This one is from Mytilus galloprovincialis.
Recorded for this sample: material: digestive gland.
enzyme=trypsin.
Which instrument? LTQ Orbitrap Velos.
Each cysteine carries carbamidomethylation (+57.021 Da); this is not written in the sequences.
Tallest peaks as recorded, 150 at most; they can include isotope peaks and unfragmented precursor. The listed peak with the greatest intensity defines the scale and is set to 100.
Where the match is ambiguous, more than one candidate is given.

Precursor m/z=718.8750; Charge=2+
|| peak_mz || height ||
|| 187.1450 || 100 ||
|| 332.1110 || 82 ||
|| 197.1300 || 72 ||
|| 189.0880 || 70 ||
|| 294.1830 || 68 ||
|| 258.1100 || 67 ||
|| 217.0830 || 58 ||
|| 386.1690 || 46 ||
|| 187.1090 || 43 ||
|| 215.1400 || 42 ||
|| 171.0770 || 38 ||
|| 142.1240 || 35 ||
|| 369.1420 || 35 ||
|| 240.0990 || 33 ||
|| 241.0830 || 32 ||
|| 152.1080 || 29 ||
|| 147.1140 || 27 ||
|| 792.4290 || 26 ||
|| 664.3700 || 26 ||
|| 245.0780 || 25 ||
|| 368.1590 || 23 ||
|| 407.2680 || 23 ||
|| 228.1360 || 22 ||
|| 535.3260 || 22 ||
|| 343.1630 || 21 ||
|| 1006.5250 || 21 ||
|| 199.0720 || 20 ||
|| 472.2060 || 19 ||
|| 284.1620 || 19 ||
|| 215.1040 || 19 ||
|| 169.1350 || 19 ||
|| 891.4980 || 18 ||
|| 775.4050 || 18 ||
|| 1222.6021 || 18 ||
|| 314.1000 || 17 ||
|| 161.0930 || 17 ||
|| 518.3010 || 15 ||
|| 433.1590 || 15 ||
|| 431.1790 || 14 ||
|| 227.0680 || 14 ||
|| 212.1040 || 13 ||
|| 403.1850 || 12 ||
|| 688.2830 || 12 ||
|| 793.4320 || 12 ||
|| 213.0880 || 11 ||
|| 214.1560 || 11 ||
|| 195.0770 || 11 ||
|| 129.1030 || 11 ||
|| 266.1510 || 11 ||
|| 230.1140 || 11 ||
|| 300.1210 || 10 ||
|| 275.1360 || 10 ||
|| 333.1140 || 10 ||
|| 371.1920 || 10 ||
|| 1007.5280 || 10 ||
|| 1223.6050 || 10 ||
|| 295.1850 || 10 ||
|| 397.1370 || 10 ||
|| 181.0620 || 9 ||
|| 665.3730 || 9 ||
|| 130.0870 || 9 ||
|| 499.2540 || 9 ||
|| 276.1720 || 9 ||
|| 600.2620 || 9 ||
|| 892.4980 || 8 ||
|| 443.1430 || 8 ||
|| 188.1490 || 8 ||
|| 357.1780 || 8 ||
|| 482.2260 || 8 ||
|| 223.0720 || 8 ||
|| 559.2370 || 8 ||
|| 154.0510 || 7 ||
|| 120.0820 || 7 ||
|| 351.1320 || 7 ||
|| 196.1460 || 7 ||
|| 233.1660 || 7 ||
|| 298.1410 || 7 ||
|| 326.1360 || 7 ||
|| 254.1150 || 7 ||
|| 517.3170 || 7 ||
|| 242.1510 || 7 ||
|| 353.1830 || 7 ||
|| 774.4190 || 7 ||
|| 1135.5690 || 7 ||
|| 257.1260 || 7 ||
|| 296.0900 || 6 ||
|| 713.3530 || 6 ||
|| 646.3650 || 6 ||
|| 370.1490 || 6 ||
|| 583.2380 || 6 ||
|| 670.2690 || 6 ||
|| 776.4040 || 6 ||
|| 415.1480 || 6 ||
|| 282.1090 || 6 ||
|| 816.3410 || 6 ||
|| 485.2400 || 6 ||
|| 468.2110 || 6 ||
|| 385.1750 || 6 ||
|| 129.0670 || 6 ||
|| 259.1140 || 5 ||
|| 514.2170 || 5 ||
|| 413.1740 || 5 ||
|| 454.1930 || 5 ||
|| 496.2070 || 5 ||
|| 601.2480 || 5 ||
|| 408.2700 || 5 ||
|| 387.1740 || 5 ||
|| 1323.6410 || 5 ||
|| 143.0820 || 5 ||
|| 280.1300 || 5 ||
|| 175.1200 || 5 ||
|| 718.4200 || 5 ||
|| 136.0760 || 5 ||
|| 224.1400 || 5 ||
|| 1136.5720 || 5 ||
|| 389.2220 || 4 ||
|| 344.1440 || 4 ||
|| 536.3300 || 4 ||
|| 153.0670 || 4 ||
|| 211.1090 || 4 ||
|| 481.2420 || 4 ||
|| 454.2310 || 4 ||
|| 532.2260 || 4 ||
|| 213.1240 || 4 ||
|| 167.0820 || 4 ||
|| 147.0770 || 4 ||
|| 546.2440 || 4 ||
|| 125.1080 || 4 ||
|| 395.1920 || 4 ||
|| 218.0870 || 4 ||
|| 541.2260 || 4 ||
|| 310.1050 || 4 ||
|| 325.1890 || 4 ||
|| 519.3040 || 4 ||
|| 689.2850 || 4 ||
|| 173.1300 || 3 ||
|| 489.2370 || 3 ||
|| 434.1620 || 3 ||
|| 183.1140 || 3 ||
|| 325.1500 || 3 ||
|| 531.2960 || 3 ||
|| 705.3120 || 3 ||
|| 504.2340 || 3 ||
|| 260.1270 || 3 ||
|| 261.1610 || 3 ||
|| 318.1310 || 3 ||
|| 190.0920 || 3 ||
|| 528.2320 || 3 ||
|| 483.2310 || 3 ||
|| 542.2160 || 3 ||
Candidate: LTSEDVQEQIFK, 0.99
Modifications: none
Explained intensity: 50%
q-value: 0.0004
Peak assignments:
Imm-F 120.0820
y1-H2O+ 129.1030
y1-NH3+ 130.0870
y1+ 147.1140
a2+ 187.1450
a2+ isotope 188.1490
b2-H2O+ 197.1300
b2+ 215.1400
y2-H2O+ 276.1720
b3-H2O+ 284.1620
y2+ 294.1830
y2+ isotope 295.1850
int TSE-H2O 300.1210
int SED-H2O 314.1000
int TSE 318.1310
int EDV-H2O 326.1360
int SED 332.1110
int SED isotope 333.1140
int DVQ 343.1630
int EDV 344.1440
int EQI-H2O 353.1830
int VQE 357.1780
int QEQ-H2O 368.1590
int EQI 371.1920
int QEQ 386.1690
int QEQ isotope 387.1740
int QIF 389.2220
y3+ 407.2680
y3+ isotope 408.2700
int SEDV 431.1790
int TSED 433.1590
int TSED isotope 434.1620
int EDVQ 472.2060
int VQEQ 485.2400
int QEQI 499.2540
y4-H2O+ 517.3170
y4-NH3+ 518.3010
y4-NH3+ isotope 519.3040
b5-H2O+ 528.2320
y4+ 535.3260
y4+ isotope 536.3300
b5+ 546.2440
y5-H2O+ 646.3650
y5+ 664.3700
y5+ isotope 665.3730
y6-H2O+ 774.4190
y6-NH3+ 775.4050
y6-NH3+ isotope 776.4040
y6+ 792.4290
y6+ isotope 793.4320
y7+ 891.4980
y7+ isotope 892.4980
y8+ 1006.5250
y8+ isotope 1007.5280
y9+ 1135.5690
y9+ isotope 1136.5720
y10+ 1222.6021
y10+ isotope 1223.6050
y11+ 1323.6410